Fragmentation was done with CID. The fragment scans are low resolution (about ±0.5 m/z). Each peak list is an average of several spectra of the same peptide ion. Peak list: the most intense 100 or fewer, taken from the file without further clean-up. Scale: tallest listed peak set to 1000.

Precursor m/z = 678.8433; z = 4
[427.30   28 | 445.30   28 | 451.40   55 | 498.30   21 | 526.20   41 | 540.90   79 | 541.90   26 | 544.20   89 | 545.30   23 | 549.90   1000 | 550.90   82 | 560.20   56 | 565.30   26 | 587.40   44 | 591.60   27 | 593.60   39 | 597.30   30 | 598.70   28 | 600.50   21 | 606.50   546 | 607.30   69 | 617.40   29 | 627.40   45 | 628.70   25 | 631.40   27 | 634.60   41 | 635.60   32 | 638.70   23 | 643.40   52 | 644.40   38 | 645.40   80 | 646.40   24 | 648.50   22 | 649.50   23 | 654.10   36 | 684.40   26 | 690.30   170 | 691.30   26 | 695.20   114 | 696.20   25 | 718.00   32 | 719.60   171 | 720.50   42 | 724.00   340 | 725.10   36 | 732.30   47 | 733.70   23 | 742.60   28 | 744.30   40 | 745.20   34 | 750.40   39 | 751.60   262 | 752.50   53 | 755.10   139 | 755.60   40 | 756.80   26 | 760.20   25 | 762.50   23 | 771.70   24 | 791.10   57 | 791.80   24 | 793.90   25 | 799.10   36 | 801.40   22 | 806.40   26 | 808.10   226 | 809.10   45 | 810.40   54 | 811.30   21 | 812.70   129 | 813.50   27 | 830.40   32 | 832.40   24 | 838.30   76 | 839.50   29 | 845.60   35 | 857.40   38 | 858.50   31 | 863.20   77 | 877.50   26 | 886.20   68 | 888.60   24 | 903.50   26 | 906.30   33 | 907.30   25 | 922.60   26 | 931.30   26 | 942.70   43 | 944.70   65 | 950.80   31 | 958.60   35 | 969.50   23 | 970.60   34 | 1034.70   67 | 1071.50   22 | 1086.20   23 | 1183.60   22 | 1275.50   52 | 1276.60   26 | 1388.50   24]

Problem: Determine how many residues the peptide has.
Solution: It contains 25 residues.

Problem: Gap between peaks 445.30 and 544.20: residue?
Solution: The observed gap, 98.90, agrees with the residue mass of valine (V), 99.07.

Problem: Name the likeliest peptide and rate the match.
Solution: SIDEVTPAEFDALLLPGGHSPDYLR
Reliability: firm, 99%

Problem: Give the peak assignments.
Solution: {"445.30": "b4", "451.40": "y3", "544.20": "b5", "545.30": "b5 isotope", "549.90": "y10 2+", "606.50": "y11 2+", "690.30": "y19 3+", "695.20": "b13 2+", "719.60": "y13 2+", "724.00": "y20 3+", "750.40": "y6", "751.60": "b14 2+", "755.10": "y14 2+", "808.10": "b15 2+", "812.70": "y15 2+"}

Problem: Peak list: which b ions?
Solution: b4, b5, b13, b14 and b15.